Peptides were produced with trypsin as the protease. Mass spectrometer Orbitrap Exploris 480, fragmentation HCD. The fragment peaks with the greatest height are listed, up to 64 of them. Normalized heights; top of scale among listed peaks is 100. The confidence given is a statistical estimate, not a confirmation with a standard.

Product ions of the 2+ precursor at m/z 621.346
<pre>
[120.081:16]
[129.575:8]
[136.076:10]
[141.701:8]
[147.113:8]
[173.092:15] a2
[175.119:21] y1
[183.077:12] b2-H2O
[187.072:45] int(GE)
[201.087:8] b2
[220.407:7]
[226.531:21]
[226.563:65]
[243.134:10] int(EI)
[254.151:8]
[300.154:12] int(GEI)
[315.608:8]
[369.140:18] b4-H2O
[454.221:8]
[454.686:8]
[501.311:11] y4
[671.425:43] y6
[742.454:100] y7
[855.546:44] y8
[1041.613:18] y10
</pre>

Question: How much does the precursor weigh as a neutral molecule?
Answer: The neutral mass is 1240.677 Da, from (m/z − 1.00728) × 2.

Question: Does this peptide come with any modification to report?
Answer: None.

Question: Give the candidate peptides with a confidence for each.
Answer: {"EAGEIAGLNVLR": "99%"}